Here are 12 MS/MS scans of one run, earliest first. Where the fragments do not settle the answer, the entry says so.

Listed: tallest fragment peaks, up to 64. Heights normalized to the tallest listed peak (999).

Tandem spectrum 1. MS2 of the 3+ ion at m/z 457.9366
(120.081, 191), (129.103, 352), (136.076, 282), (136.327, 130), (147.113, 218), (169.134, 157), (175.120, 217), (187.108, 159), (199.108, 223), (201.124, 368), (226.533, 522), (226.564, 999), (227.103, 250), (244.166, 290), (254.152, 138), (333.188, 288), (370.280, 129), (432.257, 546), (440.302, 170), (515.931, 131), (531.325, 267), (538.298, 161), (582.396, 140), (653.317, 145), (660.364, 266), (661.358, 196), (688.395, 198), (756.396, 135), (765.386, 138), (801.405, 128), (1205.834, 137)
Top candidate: KSILAAQEVVASR - highly likely
Peak labels: 175.120 y1, 199.108 b2-NH3, 333.188 y3, 432.257 y4, 531.325 y5, 660.364 y6

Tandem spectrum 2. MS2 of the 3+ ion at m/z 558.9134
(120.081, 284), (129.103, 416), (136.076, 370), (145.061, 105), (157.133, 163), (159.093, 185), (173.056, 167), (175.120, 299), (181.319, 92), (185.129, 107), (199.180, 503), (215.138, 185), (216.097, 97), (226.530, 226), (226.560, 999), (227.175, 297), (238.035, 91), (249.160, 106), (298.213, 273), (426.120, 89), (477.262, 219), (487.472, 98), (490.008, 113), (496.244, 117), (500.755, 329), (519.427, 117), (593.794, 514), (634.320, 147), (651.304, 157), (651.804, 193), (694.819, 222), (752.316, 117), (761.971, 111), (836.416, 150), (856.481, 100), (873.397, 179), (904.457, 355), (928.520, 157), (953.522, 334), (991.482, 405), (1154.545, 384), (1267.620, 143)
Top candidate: DGNSDWFNYSTGRR - highly likely
Peak labels: 120.081 Imm-F, 136.076 Imm-Y, 145.061 a2, 159.093 Imm-W, 173.056 b2, 175.120 y1, 500.755 y8++, 593.794 y9++, 651.304 y10++, 651.804 y10++ isotope, 694.819 y11++, 836.416 y7-NH3

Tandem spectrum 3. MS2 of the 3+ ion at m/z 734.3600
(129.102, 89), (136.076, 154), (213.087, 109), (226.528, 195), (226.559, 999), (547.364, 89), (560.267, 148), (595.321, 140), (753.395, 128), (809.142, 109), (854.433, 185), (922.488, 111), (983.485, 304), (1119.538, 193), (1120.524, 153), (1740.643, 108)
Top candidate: MSERPFVSNAVETSAYLSGR - highly likely
Peak labels: 136.076 Imm-Y, 560.267 b10++, 595.321 y5, 753.395 y7, 854.433 y8, 983.485 y9, 1119.538 b10

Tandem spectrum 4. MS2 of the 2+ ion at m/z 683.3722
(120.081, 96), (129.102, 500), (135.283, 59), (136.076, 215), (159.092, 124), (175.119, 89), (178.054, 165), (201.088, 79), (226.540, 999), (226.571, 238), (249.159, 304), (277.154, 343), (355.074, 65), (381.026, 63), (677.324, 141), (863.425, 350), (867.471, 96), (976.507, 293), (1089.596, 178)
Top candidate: YLILSVSQDTAR - highly likely
Peak labels: 136.076 Imm-Y, 175.119 y1, 249.159 a2, 277.154 b2, 677.324 y6, 863.425 y8, 976.507 y9, 1089.596 y10

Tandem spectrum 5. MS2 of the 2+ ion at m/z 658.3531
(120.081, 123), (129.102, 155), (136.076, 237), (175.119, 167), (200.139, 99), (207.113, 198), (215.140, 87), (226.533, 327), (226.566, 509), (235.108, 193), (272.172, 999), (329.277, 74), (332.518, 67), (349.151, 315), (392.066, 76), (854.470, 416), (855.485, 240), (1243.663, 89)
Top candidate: AYNLPVSLADPR - highly likely
Peak labels: 136.076 Imm-Y, 175.119 y1, 207.113 a2, 235.108 b2, 272.172 y2, 349.151 b3, 854.470 y8

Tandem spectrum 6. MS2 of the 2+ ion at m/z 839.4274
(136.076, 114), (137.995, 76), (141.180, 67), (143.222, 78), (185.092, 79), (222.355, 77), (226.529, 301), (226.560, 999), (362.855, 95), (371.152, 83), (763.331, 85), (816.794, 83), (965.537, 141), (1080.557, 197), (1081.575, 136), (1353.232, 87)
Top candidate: SPGENIDFQTTILSR - highly likely
Peak labels: 185.092 b2, 371.152 b4, 965.537 y8, 1080.557 y9

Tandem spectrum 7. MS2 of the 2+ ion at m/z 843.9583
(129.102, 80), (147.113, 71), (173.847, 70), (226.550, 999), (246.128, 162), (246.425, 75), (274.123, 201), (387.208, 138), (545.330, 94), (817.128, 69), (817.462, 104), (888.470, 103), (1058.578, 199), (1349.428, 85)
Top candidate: C[Carbamidomethyl]LIELGLASNAPTTVK - highly likely
Peak labels: 129.102 y1-H2O, 147.113 y1, 246.128 a2, 274.123 b2, 387.208 b3, 545.330 y5, 888.470 y9, 1058.578 y11

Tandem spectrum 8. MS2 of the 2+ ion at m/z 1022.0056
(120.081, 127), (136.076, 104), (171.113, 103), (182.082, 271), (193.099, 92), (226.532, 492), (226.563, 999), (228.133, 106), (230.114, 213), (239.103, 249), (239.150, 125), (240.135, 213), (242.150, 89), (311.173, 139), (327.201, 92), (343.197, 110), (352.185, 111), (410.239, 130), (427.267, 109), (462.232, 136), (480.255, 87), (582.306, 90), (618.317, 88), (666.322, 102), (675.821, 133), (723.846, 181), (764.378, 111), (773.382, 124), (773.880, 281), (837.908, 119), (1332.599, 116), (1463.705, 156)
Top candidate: QKAVADTASSFENLTQLGY - about even
Peak labels: 120.081 Imm-F, 136.076 Imm-Y, 171.113 internal AV, 182.082 y1, 228.133 internal NL, 230.114 internal TQ, 239.103 y2, 239.150 b2-H2O, 240.135 b2-NH3, 242.150 internal QL, 311.173 b3-NH3, 343.197 internal LTQ, 352.185 y3, 410.239 b4-NH3, 427.267 b4, 462.232 y4-H2O, 666.322 b13-H2O++, 773.382 b15-H2O++, 773.880 b15-NH3++, 837.908 b16-NH3++, 1332.599 b13-NH3

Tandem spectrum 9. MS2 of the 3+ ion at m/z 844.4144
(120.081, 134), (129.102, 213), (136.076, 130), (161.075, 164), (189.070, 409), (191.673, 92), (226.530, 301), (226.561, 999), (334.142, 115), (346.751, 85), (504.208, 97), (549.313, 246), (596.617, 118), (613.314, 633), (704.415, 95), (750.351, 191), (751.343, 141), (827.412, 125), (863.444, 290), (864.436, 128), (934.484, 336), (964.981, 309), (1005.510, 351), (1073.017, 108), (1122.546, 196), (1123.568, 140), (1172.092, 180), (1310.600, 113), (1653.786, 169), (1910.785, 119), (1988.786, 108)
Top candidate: GMVTDVFKLEDYQAALDKMNSR - highly likely
Peak labels: 120.081 Imm-F, 136.076 Imm-Y, 161.075 a2, 189.070 b2, 504.208 b5, 750.351 b7, 827.412 y14++, 863.444 y7, 934.484 y8, 964.981 y16++, 1005.510 y9, 1122.546 y19++, 1172.092 y20++, 1653.786 y14

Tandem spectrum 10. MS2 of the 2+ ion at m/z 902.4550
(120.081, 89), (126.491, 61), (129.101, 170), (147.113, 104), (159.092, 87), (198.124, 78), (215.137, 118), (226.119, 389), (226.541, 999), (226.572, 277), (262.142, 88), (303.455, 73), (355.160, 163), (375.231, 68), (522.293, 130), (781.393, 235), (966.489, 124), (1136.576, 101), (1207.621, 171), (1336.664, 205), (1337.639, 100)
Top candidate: EIPQEAGLDSIEFLDK - almost certain
Peak labels: 120.081 Imm-F, 129.101 y1-H2O, 147.113 y1, 215.137 a2, 262.142 y2, 355.160 internal PQE, 522.293 y4, 781.393 y14++, 1136.576 y10, 1207.621 y11, 1336.664 y12

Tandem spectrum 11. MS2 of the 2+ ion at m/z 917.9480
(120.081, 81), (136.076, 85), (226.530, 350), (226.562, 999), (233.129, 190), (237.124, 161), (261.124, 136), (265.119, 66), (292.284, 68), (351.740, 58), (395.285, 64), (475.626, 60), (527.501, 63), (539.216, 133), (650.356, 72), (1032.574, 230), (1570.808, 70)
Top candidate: TYPYYDPATIGLAFDK - about even
Peak labels: 120.081 Imm-F, 136.076 Imm-Y, 237.124 a2, 265.119 b2, 539.216 internal PYYD, 650.356 y6, 1032.574 y10, 1570.808 y14

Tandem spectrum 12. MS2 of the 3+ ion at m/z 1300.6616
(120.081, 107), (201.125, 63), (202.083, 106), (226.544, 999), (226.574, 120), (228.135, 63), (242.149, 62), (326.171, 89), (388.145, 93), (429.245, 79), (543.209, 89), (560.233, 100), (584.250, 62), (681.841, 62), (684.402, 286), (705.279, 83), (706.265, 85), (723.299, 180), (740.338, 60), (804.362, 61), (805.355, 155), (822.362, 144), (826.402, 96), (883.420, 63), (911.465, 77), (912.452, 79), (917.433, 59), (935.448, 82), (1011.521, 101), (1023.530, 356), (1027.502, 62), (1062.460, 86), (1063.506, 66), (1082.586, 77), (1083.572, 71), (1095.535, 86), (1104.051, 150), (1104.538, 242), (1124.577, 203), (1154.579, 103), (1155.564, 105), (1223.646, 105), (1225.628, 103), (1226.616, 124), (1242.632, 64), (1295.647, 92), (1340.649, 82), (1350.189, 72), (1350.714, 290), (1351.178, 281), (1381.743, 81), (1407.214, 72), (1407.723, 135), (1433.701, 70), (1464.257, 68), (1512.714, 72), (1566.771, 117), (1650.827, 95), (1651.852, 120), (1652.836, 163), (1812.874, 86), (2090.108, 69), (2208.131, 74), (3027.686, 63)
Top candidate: SDRPLEDVVIVEC[Carbamidomethyl]GELPIDLPVDEQGNQVPLRGEL - about even
Peak labels: 684.402 y6, 912.452 b8, 1011.521 b9, 1082.586 y10, 1124.577 b10, 1223.646 b11, 1512.714 b13, 1650.827 y15

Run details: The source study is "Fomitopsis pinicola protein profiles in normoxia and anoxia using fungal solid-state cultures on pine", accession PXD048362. Biological source: Fomitopsis pinicola. The proteins underwent trypsin digestion. Instrument used: Orbitrap Exploris 480.